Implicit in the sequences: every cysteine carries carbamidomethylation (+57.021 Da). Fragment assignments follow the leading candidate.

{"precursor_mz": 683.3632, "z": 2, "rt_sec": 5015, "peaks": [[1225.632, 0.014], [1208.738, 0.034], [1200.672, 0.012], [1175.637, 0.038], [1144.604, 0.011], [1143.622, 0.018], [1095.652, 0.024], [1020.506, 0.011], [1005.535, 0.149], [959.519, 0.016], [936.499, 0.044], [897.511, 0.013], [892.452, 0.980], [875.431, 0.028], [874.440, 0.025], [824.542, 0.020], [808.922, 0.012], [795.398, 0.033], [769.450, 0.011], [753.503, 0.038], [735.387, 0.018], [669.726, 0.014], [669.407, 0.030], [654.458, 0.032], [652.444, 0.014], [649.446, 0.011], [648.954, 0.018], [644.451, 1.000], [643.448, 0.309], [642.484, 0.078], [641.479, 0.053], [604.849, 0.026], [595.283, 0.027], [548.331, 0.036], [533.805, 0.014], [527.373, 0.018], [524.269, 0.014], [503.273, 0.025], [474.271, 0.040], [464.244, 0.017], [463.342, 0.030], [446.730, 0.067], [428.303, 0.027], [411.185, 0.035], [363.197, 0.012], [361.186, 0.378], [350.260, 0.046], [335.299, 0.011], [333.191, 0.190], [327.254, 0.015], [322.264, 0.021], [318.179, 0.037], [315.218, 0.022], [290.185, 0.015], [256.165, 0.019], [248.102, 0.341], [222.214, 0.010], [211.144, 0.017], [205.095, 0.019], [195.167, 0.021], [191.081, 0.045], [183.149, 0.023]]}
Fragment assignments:
363.197  y3
464.244  y4
595.283  y5
795.398  y7
892.452  y8
446.730  y8++
1005.535  y9
503.273  y9++
1175.637  y11
191.081  b1
248.102  b2
361.186  b3
474.271  b4
874.440  y8-H2O
875.431  y8-NH3
333.191  a3
183.149  LP-CO internal
211.144  LP internal
Proposed sequence: [+43.0058]-FGLLPLSMTSTR (0.99)
Mods: carbamylation on the N-terminus
Molecular formula: C60H100N16O18S
Theoretical neutral mass: 1364.7122 Da
Matched intensity: 52%
Bonds covered: 8 of 11
Order taken from the database: L6-S7, S10-R12

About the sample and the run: The biological source of the sample is Homo sapiens. Sample conditions: strain: BT-474; material: cultured breast cancer cells; extract: full proteome, hydrophilic strong anion exchange fractionation; fraction: 2. Digestion of the proteins employed trypsin. Method used for fragmentation: HCD.